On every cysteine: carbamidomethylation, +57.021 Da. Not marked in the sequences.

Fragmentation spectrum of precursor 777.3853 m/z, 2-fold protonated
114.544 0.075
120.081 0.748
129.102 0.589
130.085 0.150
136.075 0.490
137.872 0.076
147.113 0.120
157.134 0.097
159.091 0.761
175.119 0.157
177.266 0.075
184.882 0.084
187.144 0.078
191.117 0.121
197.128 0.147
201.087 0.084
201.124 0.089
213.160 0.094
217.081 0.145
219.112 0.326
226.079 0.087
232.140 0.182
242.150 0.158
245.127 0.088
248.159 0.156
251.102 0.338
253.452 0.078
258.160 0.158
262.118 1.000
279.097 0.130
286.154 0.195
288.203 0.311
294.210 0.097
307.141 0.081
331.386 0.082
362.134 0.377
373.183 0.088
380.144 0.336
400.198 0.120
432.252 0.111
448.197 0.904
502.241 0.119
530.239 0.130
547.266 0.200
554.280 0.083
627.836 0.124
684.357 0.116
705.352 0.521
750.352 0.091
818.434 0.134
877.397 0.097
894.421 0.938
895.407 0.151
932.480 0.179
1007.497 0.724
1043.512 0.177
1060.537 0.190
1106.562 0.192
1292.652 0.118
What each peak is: 262.118 is b2; 894.421 is y9; 448.197 is b3; 159.091 is Imm-W; 120.081 is Imm-F; 1007.497 is y10; 129.102 is y1-H2O; 547.266 is b4; 286.154 is internal WV; 1106.562 is y11; 258.160 is internal WV-CO; 248.159 is y2; 130.085 is y1-NH3; 217.081 is internal DT; 530.239 is b4-NH3; 147.113 is y1; 400.198 is internal NWV; 1292.652 is y12; 877.397 is y9-NH3; 213.160 is internal VI; 750.352 is y7
Match: FNWVIGSNADTTTK
Match confidence: confident, 99%
Chemical formula: C69H104N18O23 | Calculated mass: 1552.7522 Da | Mass error: +2.5 ppm | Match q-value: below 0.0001 | From protein: Deoxyribonuclease (TRIADDRAFT_25440, B3RWZ1) | Position in protein: 204-217 | Measured neutral mass: 1552.756 Da | Order not fixed by the main ion series: F1-N2, G6-S7, N8-T12

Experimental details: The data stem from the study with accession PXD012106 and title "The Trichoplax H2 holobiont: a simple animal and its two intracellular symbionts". The sample under study is from Trichoplax sp. H2. Sample conditions: material: whole animals. Protein cleavage by trypsin. Instrument: Q Exactive, HCD.